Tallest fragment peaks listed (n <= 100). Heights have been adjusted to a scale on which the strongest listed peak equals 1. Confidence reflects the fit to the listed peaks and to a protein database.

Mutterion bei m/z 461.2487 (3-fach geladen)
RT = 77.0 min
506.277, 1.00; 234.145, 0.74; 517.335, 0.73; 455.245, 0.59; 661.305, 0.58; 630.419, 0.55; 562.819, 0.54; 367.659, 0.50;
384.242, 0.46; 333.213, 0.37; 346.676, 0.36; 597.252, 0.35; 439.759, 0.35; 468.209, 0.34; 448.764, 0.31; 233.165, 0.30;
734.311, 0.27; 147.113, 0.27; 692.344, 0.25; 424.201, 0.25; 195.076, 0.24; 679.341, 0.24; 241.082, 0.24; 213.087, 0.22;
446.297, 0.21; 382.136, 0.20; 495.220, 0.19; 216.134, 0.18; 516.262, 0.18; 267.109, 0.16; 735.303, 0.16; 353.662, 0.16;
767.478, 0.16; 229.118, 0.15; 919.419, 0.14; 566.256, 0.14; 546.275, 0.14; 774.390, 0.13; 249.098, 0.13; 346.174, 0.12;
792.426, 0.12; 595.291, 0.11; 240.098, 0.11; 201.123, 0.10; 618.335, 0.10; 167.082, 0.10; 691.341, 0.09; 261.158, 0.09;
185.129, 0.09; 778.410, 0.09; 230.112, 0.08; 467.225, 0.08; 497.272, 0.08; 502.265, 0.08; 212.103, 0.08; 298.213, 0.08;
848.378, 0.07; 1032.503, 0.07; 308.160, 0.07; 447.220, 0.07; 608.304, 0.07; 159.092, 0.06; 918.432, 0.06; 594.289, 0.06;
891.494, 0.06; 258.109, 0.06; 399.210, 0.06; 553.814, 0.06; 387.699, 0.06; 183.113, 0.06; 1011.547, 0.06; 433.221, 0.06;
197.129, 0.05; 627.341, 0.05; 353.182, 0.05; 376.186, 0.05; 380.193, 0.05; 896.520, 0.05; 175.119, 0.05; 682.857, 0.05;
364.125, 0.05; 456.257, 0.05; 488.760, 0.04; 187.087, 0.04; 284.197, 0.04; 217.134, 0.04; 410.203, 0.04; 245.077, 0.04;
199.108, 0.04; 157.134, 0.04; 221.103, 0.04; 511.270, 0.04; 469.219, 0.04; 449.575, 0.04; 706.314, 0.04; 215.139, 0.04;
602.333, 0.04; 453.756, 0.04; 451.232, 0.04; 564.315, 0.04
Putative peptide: QELDEHIAIVSK - almost certain
Mass error: -0.5 ppm
Matched intensity: 68%
Bond coverage: 11 of 11
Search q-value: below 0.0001
Protein: Probable helicase senataxin (Setx, A2AKX3)
Taxon: Mus musculus
Measured neutral mass: 1380.724 Da
Explained peaks: 147.11: y(1); 157.13: int(IA-CO); 185.13: int(IA); 201.12: int(LD-CO); 215.14: y(4)-NH3^2; 216.13: y(2)-H2O; 229.12: int(LD); 230.11: a(2); 234.15: y(2); 240.10: b(2)-H2O; 241.08: b(2)-NH3; 245.08: int(DE); 249.10: int(EH-H2O); 258.11: b(2); 267.11: int(EH); 284.20: int(AIV); 298.21: int(IAI); 333.21: y(3); 353.18: b(3)-H2O; 364.13: int(DEH-H2O); 367.66: b(6)-H2O^2; 380.19: int(EHI); 382.14: int(DEH); 384.24: y(7)^2; 424.20: b(7)-H2O^2; 439.76: y(8)-H2O^2; 446.30: y(4); 448.76: y(8)^2; 451.23: int(EHIA); 455.25: p-H2O^3; 468.21: b(4)-H2O; 495.22: int(LDEH); 497.27: y(9)-H2O^2; 506.28: y(9)^2; 516.26: b(9)-H2O^2; 517.34: y(5); 553.81: y(10)-H2O^2; 562.82: y(10)^2; 597.25: b(5)-H2O; 618.34: y(11)-H2O^2; 627.34: y(11)^2; 630.42: y(6); 734.31: b(6)-H2O; 767.48: y(7); 848.38: b(7)-NH3; 896.52: y(8); 918.43: b(8)-H2O; 919.42: b(8)-NH3; 1011.55: y(9); 1032.50: b(9)-NH3

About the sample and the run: Species sampled: Mus musculus. Sample conditions: strain: TSGFP trophoblast stem cell line; material: trophoblast stem cells; genotype: Tbl1x-3xFlag overexpression; treatment: PD0325901; dose: 3 µM; extract: anti-FLAG co-immunoprecipitation of nuclear extract, on-bead digest; method: Orbitrap Fusion Lumos. Peptides were produced with trypsin as the protease. Tandem mass spectra were obtained by HCD.